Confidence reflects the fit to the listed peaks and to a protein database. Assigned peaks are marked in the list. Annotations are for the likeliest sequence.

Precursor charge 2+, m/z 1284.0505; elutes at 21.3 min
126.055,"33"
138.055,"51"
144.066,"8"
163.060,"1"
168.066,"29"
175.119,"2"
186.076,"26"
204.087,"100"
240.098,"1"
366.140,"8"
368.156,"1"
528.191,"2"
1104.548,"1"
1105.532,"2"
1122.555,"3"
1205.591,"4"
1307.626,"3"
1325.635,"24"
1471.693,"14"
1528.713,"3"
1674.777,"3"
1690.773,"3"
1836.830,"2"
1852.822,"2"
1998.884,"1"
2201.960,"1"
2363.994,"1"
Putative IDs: unassigned
Precursor neutral mass: 2566.086 Da

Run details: The sample was sourced from Homo sapiens. Sample conditions: material: cells; health: clear cell renal cell carcinoma; treatment: anti-HIF2A pull-down. For digestion, trypsin was used. Setup: Q Exactive, HCD.